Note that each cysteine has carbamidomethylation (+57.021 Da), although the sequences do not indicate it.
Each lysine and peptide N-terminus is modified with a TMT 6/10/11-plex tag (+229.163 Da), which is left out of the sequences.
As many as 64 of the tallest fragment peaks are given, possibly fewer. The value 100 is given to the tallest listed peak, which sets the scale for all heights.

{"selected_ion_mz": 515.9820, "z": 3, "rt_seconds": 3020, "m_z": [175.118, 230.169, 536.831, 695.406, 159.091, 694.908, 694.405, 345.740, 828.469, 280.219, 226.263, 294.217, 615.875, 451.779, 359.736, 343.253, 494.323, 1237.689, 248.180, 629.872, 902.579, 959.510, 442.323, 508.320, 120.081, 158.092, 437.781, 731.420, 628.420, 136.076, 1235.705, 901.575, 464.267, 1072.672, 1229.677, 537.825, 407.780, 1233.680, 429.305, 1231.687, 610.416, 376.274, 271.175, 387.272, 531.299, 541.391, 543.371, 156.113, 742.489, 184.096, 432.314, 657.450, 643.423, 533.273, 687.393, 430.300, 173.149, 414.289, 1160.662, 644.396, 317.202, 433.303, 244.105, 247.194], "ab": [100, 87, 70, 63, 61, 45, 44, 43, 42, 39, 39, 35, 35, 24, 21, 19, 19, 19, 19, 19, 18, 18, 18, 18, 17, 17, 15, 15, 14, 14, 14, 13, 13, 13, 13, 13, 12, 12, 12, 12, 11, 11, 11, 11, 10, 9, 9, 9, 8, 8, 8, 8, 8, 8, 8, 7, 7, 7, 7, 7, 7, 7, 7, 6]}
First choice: KMPSLGWLR, 99%
Formula: C66[13C]8H122N16[15N]2O15S; Monoisotopic mass: 1544.9267 Da; Precursor error: -1.6 ppm; Intensity explained: 41%; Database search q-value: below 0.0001; Protein's organism: Homo sapiens; Neutral mass: 1544.924 Da
Peak annotations: {"175.118": "y1", "230.169": "tag ion", "536.831": "b6 2+", "159.091": "imm(W)", "828.469": "y7", "294.217": "b1 2+", "451.779": "b4 2+", "359.736": "b2 2+", "629.872": "b7 2+", "959.510": "y8", "508.320": "b5 2+", "158.092": "y1-NH3", "731.420": "y6", "271.175": "y2-NH3", "531.299": "y4"}

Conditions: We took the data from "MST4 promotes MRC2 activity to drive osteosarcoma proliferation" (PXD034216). The sample material stems from Homo sapiens. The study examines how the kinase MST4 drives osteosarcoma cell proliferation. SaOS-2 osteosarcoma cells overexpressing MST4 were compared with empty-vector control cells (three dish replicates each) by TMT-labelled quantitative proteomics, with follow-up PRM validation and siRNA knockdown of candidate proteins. The sample: strain: SaOS-2; material: osteosarcoma cells; tmt mix: MST4 overexpression and empty vector control, three replicates each. Proteolytic enzyme: trypsin. Peptides were fragmented with HCD and the spectra were recorded on Orbitrap Fusion.